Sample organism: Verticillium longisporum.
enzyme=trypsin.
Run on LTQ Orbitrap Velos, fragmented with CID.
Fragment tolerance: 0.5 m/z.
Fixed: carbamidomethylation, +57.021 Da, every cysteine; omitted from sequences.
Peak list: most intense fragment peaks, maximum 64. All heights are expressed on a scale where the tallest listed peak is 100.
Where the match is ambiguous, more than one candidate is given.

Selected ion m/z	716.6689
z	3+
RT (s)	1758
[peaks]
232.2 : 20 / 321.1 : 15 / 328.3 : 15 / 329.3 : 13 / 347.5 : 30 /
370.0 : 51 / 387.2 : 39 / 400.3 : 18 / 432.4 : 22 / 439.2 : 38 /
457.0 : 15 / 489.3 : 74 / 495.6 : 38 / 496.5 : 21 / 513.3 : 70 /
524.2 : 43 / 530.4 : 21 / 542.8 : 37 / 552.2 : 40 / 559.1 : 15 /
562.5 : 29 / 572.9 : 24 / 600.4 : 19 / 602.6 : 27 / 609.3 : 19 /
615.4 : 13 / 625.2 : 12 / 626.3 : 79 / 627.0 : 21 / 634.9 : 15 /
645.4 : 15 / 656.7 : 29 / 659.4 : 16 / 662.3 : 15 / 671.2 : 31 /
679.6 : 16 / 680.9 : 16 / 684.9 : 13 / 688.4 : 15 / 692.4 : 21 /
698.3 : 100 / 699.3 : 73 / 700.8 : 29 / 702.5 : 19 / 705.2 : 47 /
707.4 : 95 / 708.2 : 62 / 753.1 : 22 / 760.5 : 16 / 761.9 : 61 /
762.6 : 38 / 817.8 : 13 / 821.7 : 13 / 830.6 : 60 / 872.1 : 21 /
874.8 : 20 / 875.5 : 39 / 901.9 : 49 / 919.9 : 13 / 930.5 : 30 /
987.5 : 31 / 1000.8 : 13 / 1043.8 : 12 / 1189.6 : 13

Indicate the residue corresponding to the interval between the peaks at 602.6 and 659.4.
A residue mass of 57.0, that of glycine (G), matches the observed gap of 56.8.

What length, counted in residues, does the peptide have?
20 residues long.

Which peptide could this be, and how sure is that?
NNVANINCSPSGTCGITVNR
Estimated confidence: 99%
Alternatives: none found

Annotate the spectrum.
b_3 328.3, y_4 489.3, b_5 513.3, b_10 2+ 542.8, y_5 602.6, b_6-NH3 609.3, y_12 2+ 625.2, b_6 626.3, y_6 659.4, y_13 2+ 705.2, y_14 2+ 761.9, b_16 2+ 830.6, b_17-H2O 2+ 872.1, y_16 2+ 875.5, b_18 2+ 930.5, b_9 or b_19 2+ 987.5

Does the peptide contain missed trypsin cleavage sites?
Zero missed sites.

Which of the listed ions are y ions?
y4, y5, y6, y12, y13, y14 and y16.

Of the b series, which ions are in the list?
b3, b5, b6, b10, b16 and b18.